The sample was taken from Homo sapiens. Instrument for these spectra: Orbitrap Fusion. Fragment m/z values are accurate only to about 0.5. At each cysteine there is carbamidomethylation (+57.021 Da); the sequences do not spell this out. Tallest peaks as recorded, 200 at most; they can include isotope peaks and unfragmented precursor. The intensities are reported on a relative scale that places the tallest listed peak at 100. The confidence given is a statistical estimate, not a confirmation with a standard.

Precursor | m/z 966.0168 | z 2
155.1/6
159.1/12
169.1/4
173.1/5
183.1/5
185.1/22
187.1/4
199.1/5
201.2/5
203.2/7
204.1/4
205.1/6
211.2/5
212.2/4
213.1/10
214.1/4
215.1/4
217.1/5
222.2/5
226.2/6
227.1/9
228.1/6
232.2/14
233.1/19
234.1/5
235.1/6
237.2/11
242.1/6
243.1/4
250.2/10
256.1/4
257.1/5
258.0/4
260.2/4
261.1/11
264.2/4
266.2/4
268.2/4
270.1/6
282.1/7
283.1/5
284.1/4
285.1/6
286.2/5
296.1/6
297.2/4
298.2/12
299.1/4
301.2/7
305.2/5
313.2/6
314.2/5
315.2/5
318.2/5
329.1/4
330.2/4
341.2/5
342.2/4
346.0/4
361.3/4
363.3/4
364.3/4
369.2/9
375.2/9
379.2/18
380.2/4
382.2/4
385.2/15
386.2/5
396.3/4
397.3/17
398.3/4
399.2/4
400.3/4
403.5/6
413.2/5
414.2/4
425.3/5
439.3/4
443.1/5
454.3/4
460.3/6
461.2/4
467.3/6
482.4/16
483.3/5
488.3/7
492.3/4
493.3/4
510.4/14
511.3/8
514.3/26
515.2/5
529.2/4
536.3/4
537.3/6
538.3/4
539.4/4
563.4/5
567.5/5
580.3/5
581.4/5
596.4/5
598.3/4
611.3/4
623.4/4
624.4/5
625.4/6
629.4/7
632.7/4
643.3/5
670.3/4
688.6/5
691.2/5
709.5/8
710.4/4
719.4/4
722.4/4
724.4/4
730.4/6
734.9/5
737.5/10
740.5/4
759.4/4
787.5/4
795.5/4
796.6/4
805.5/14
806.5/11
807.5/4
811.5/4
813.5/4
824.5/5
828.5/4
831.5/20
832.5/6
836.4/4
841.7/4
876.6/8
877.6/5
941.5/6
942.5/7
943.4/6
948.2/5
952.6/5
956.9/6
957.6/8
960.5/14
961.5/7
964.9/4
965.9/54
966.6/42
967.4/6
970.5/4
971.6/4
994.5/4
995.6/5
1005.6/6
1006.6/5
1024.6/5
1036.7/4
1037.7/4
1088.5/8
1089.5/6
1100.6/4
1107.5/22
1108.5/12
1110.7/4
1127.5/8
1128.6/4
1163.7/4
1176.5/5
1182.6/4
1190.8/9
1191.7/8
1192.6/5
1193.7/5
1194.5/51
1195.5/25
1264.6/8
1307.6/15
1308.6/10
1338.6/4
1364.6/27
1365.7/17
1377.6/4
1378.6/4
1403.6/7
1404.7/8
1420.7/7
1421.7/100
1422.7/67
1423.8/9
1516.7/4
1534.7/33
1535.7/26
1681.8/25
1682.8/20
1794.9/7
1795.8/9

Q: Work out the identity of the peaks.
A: 185.1 -> y1+ +R(+10.01), 298.2 -> y2+ +L, 385.2 -> y3+ +S, 514.3 -> y4+ +E, 629.4 -> y5+ +D, 730.4 -> y6+ +T, 831.5 -> y7+ +T, 960.5 -> y8+ +E, 1107.5 -> y9+ +F, 1194.5 -> y10+ +S, 1307.6 -> y11+ +L, 1364.6 -> y12+ +G, 1421.7 -> y13+ +G, 1534.7 -> y14+ +I, 1681.8 -> y15+ +F, 1794.9 -> y16+ +L, 250.2 -> b2+ +K(+8.01)L, 397.3 -> b3+ +F, 510.4 -> b4+ +I, 624.4 -> b6+ +GG, 737.5 -> b7+ +L, 824.5 -> b8+ +S, 971.6 -> b9+ +F, 1100.6 -> b10+ +E, 611.3 -> y5-H2O+, 942.5 -> y8-H2O+, 1176.5 -> y10-H2O+, 1403.6 -> y13-H2O+, 1404.7 -> y13-NH3+, 1516.7 -> y14-H2O+, 232.2 -> b2-H2O+, 233.1 -> b2-NH3+, 379.2 -> b3-H2O+, 492.3 -> b4-H2O+, 493.3 -> b4-NH3+, 719.4 -> b7-H2O+, 222.2 -> a2+, 369.2 -> a3+, 482.4 -> a4+, 539.4 -> a5+, 596.4 -> a6+, 709.5 -> a7+, 386.2 -> y3+ isotope, 398.3 -> b3+ isotope, 515.2 -> y4+ isotope, 832.5 -> y7+ isotope, 961.5 -> y8+ isotope, 1108.5 -> y9+ isotope, 1195.5 -> y10+ isotope, 1308.6 -> y11+ isotope, 1365.7 -> y12+ isotope, 1422.7 -> y13+ isotope, 1535.7 -> y14+ isotope, 1682.8 -> y15+ isotope

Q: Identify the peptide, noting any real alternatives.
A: K(+8.01)LFIGGLSFETTDESLR(+10.01) (very strong)

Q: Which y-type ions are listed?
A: y1, y2, y3, y4, y5, y6, y7, y8, y9, y10, y11, y12, y13, y14, y15 and y16.

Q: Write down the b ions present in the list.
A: b2, b3, b4, b6, b7, b8, b9 and b10.

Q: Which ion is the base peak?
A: m/z 1421.7 = y13+; the last 13 residues (GGLSFETTDESLR), charge 1+.

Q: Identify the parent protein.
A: Heterogeneous nuclear ribonucleoprotein A1 (HNRNPA1, P09651), residues 15 to 31 (other genes whose proteins hold it: 2).